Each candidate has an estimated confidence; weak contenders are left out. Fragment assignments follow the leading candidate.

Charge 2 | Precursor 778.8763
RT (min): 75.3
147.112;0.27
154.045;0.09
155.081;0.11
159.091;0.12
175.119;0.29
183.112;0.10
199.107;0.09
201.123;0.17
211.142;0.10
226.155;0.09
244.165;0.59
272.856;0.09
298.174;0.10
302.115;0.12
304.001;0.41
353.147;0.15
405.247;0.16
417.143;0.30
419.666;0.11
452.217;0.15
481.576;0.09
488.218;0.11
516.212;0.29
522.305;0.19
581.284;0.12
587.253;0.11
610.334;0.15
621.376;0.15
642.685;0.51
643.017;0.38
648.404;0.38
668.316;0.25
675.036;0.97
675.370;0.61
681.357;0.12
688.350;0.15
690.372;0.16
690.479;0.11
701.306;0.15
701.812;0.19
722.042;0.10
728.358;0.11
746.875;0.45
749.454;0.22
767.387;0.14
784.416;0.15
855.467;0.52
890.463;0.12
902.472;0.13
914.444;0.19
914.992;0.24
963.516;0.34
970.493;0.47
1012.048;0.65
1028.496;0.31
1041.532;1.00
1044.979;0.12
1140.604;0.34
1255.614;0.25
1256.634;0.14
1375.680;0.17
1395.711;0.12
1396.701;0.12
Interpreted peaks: 175.119 [y1 +R] | 522.305 [y4 +TFV] | 621.376 [y5 +V] | 855.467 [y7 +AY] | 970.493 [y8 +D] | 1041.532 [y9 +A] | 1140.604 [y10 +V] | 1255.614 [y11 +D] | 155.081 [b2 +PG] | 302.115 [b3 +M[Oxidation]] | 417.143 [b4 +D] | 516.212 [b5 +V] | 587.253 [b6 +A] | 353.147 [b4-CH4SO] | 488.218 [a5] | 746.875 [precursor-CH4SO^2+]
Shortlist:
1) PGM[Oxidation]DVADAYVTFVR 80%
2) P[Oxidation]GMDVADAYVTFVR 20%
From protein: Calcium dependent secretion activator (CADPS, A0A3Q1M9W5); Taxon: Bos taurus

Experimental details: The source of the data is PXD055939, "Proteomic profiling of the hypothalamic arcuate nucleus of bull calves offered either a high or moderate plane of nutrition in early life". Taxon: Bos taurus. Conditions of this sample: material: hypothalamic arcuate nucleus. Proteolysis: trypsin. Mass spectrometer Q Exactive HF, fragmentation HCD.